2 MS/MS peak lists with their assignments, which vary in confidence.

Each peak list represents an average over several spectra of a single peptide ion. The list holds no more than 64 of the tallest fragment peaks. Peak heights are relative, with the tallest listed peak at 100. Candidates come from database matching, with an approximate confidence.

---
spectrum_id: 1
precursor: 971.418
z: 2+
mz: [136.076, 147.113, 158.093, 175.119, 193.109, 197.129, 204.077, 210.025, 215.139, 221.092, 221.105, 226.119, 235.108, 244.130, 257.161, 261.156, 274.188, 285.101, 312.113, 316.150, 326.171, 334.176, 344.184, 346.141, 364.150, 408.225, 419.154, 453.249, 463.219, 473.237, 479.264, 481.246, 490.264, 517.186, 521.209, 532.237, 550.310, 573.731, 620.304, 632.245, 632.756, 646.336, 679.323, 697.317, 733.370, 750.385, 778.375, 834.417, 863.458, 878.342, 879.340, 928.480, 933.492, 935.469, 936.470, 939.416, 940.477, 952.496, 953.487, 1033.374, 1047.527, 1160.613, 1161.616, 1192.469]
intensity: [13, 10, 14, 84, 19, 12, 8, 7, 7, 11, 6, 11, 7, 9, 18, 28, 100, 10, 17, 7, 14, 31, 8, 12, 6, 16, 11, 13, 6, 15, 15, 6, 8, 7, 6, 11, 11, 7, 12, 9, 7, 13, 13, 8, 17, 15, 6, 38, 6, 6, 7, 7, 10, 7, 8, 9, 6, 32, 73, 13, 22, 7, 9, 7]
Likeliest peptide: HM[Oxidation]NADTDYS[Formyl]IAEAAFNK (confidence 0.65) or HM[Oxidation]NADT[Formyl]DYSIAEAAFNK (confidence 0.25)
Positional isomers that this scan does not fully resolve.
Assignments (best match): 261.156 y2; 733.370 y7-17; 408.225 y3; 479.264 y4; 750.385 y7; 679.323 y6; 136.076 immonium Y; 620.304 y11-17^2+; 550.310 y5; 285.101 b2; 147.113 y1; 632.245 b11^2+; 244.130 y2-17; 939.416 prec-64^2+; 632.756 b11^2+ 13C; 1192.469 b10; 463.219 internal YS[Formyl]IA; 863.458 y8; 481.246 y9-17^2+; 221.105 b2-64; 521.209 b5-64

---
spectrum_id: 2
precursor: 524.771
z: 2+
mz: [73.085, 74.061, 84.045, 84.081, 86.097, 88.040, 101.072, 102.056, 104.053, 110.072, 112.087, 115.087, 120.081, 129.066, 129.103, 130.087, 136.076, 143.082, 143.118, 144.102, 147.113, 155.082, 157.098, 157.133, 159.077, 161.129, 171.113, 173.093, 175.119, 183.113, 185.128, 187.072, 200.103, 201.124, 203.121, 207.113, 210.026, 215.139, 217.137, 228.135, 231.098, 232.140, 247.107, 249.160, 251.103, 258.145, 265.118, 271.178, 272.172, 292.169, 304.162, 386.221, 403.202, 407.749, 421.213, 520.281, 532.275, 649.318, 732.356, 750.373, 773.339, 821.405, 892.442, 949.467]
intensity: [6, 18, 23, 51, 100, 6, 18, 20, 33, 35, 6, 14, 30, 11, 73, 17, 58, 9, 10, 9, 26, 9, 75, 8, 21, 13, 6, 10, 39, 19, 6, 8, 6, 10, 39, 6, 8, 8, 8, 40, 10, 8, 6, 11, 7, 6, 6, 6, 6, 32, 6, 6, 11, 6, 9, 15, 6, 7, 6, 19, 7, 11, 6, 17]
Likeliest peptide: VGAATEVE[Methyl]MK (confidence 0.50) or VGAATEVEMK[Methyl] (confidence 0.50)
Positional isomers that this scan does not fully resolve.
Assignments (best match): 157.098 b2; 129.103 a2; 84.081 immonium K-17; 228.135 b3; 104.053 immonium M; 147.113 y1; 84.045 immonium E-18; 102.056 immonium E; 750.373 y6; 74.061 immonium T; 130.087 y1-17; 949.467 y9; 520.281 y4; 403.202 y3-18; 821.405 y7; 421.213 y3; 649.318 y5; 732.356 y6-18; 200.103 internal GAA; 892.442 y8

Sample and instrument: Sample origin: Escherichia coli. Dissociation method: HCD.